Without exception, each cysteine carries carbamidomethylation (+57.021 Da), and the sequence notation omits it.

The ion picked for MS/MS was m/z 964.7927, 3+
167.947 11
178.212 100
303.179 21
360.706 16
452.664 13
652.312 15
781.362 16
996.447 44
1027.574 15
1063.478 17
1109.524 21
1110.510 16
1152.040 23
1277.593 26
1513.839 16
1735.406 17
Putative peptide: LGEYEDVSRVEK[GG]YTISQEAYDQR
Confidence: probable, 90%
Not ruled out: n/a
PTMs: a diglycine remnant of ubiquitin on K12
Intensity explained: 37%
Bond coverage: 6 of 22
Organism: Homo sapiens
Residues whose order the peaks leave open: L1-E11, K12-T14, S16-Q17, A19-D21, Q22-R23
Annotation:
| m/z | ion |
|---|---|
| 303.18 | y(2) |
| 652.31 | y(5) |
| 781.36 | y(6) |
| 996.45 | y(8) |
| 1109.52 | y(9) |
| 1277.59 | b(11) |

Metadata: The analysed material came from Homo sapiens. Sample conditions: strain: HEK293T; material: cells; genotype: mysterin ATPase mutant (K2426A/K2775A) overexpression; extract: K-ε-GG ubiquitin remnant peptide enrichment. Digested with trypsin. Measured on Orbitrap Fusion Lumos (HCD).